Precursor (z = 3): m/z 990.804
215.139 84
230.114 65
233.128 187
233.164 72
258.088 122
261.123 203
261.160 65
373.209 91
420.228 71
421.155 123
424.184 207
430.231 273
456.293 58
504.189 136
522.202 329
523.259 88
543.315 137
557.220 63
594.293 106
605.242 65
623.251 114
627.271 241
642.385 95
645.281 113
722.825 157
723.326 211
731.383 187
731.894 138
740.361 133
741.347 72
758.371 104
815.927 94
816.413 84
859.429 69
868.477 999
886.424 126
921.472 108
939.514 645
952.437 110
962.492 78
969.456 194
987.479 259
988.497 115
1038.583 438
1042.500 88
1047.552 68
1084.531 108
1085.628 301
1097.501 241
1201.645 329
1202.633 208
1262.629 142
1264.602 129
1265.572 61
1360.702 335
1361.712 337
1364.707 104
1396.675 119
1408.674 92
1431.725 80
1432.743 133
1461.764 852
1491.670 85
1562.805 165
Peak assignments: 373.209: y3 +PEK; 430.231: y4 +G; 543.315: y5 +L; 642.385: y6 +V; 868.477: y8 +PE; 939.514: y9 +A; 1038.583: y10 +V; 1201.645: y11 +Y; 1364.707: y12 +Y; 1461.764: y13 +P; 731.383: y13(2+); 1562.805: y14 +T; 1042.500: y18(2+); 645.281: b6; 758.371: b7 +L; 886.424: b8 +Q; 987.479: b9 +T; 1084.531: b10 +P; 557.220: b5-NH3; 627.271: b6-H2O; 740.361: b7-H2O; 741.347: b7-NH3; 969.456: b9-H2O; 230.114: internal-TQ; 233.128: internal-PY-CO; 261.123: internal-PY; 421.155: internal-PC[Carbamidomethyl]Y; 424.184: internal-PYY; 522.202: internal-TPC[Carbamidomethyl]Y; 523.259: internal-PYYV; 594.293: internal-PYYVA
Sequence: ETTQNALQTPC[Carbamidomethyl]YTPYYVAPEVLGPEK selected as M+1, probability 90%
Formula: C133H201N31O44S | Matched intensity: 62% | Cleavages seen: 16 of 25 | Organism: Homo sapiens | Order not shown by the fragments: E1-A6, C11-Y12, P19-E20, P24-K26

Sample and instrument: The sample was prepared from Homo sapiens. Conditions of this sample: run type: fraction series; material: cell lysate tryptic digest; method: 2D SCX-RP UHPLC-MS/MS, long gradients; fraction: SCX 10 mM salt step. Enzyme used for proteolysis: trypsin. Fragmentation = HCD.